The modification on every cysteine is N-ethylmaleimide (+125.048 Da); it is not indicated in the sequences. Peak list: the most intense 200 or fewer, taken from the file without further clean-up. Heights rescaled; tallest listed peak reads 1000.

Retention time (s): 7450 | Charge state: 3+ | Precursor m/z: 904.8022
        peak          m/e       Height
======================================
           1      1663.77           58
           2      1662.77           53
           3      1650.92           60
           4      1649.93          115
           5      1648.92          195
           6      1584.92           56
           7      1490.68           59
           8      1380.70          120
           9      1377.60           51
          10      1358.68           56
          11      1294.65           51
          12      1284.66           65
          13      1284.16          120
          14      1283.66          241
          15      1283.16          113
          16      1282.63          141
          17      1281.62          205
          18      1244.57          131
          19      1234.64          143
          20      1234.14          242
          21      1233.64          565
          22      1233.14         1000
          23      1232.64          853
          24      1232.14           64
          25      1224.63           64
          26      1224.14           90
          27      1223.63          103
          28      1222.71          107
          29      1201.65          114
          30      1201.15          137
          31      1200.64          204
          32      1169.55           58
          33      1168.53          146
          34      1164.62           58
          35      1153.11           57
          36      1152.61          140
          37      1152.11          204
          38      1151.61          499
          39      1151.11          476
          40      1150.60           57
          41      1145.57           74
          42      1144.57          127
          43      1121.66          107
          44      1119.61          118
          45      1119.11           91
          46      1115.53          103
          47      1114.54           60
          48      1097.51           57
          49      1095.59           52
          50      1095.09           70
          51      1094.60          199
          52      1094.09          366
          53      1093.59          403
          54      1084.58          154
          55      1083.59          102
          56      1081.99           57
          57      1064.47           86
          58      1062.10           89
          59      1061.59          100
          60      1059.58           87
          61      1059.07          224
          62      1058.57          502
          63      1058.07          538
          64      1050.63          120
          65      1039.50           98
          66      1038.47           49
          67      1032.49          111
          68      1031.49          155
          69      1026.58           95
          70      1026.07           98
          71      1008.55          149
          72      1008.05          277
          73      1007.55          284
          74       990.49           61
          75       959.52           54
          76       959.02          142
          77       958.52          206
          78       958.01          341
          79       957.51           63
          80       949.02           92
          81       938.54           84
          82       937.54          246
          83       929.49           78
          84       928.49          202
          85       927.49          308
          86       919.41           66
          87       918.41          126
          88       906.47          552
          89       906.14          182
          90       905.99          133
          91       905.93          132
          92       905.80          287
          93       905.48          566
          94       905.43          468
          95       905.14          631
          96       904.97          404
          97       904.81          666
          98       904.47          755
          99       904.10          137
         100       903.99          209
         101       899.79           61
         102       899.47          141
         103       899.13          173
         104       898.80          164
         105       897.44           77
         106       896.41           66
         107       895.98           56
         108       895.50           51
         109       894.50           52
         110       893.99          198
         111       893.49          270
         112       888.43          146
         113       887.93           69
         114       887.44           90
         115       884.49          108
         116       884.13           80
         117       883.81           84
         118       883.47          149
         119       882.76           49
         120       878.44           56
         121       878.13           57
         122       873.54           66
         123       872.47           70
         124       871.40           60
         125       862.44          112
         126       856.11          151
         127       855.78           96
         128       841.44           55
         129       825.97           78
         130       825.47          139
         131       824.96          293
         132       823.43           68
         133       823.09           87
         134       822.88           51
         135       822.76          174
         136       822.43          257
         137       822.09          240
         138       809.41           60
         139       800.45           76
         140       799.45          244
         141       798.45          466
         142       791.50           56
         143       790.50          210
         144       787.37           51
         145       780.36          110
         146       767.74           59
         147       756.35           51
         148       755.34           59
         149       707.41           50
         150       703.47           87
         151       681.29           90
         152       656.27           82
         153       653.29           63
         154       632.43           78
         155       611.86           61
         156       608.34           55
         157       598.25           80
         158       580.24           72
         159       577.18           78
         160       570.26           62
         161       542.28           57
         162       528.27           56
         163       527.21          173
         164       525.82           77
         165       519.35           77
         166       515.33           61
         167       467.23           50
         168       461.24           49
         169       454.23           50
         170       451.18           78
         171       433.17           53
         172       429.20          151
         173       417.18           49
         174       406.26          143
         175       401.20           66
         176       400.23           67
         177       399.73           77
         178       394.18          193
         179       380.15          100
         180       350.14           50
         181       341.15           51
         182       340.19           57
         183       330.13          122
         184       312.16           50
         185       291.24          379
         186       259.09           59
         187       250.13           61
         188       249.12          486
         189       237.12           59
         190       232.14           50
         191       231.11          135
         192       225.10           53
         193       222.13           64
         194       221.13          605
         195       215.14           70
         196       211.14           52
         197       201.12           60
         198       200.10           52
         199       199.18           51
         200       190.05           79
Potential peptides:
1. FTYDATVEHPSELTALM[Oxidation]SALIDK[Label:13C(6)15N(2)]K[Label:13C(6)15N(2)]: firm
PTMs: oxidation on M17, a heavy SILAC label on K23 and a heavy SILAC label on K24; Monoisotopic mass: 2711.3699 Da; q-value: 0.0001; Observed mass: 2711.385 Da; Stretches of unproven order: P10-E12
Ions assigned: 201.12 = int. TV, 215.14 = int. LT, 221.13 = a2, 222.13 = a2 13C, 231.11 = b2-18, 249.12 = b2, 250.13 = b2 13C, 291.24 = y2, 350.14 = int. YDA, 380.15 = int. TYD, 394.18 = b3-18, 401.20 = int. ATVE, 406.26 = y3, 451.18 = int. TYDA, 467.23 = int. TVEH, 519.35 = y4, 525.82 = y9^2, 527.21 = b4, 528.27 = int. PSELT, 570.26 = a5, 580.24 = b5-18, 598.25 = b5, 611.86 = y11^2, 632.43 = y5, 681.29 = b6-18, 703.47 = y6, 767.74 = y21^3, 780.36 = b7-18, 787.37 = b14-18^2, 790.50 = y7, 791.50 = y7 13C, 822.09 = y22^3, 822.43 = y22^3 13C, 822.76 = y22^3 13C2, 822.88 = b15-18^2, 823.09 = y22^3 13C3, 824.96 = y15^2, 825.47 = y15^2 13C, 825.97 = y15^2 13C2, 855.78 = y23^3, 856.11 = y23^3 13C, 873.54 = y8-64, 888.43 = b16^2, 893.49 = y16^2, 893.99 = y16^2 13C, 894.50 = y16^2 13C2, 898.80 = prec-18^3, 899.13 = prec-18^3 13C, 899.47 = prec-18^3 13C2, 937.54 = y8, 938.54 = y8 13C, 949.02 = y17-18^2, 958.01 = y17^2, 958.52 = y17^2 13C, 959.02 = y17^2 13C2, 959.52 = y17^2 13C3, 1007.55 = y18^2, 1008.05 = y18^2 13C, 1008.55 = y18^2 13C2, 1026.07 = y19-64^2, 1026.58 = y19-64^2 13C, 1050.63 = y9, 1058.07 = y19^2, 1058.57 = y19^2 13C, 1059.07 = y19^2 13C2, 1059.58 = y19^2 13C3, 1061.59 = y20-64^2, 1062.10 = y20-64^2 13C, 1064.47 = b9, 1084.58 = y20-18^2, 1093.59 = y20^2, 1094.09 = y20^2 13C, 1094.60 = y20^2 13C2, 1095.09 = y20^2 13C3, 1119.11 = y21-64^2, 1119.61 = y21-64^2 13C, 1121.66 = y10, 1151.11 = y21^2, 1151.61 = y21^2 13C, 1152.11 = y21^2 13C2, 1152.61 = y21^2 13C3, 1200.64 = y22-64^2, 1201.15 = y22-64^2 13C, 1201.65 = y22-64^2 13C2, 1222.71 = y11, 1223.63 = y22-18^2, 1224.14 = y22-18^2 13C, 1224.63 = y22-18^2 13C2, 1232.64 = y22^2, 1233.14 = y22^2 13C, 1233.64 = y22^2 13C2, 1234.14 = y22^2 13C3, 1283.16 = y23^2, 1283.66 = y23^2 13C, 1284.16 = y23^2 13C2, 1284.66 = y23^2 13C3, 1377.60 = b12, 1490.68 = b13, 1584.92 = y15-64, 1648.92 = y15, 1649.93 = y15 13C, 1650.92 = y15 13C2, 1662.77 = b15, 1663.77 = b15 13C

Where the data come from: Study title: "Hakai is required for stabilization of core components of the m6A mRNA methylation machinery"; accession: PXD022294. Taxonomy: Drosophila melanogaster. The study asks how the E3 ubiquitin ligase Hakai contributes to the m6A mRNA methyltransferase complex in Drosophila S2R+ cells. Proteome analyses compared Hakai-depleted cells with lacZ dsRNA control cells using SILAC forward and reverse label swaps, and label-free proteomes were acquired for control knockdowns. Conditions of this sample: strain: S2R+; material: cells; silac mix: Hakai knockdown (heavy) vs lacZ control knockdown (light), forward. Proteolysis: trypsin. Mass spectrometer: Q Exactive Plus. Fragmentation method: HCD.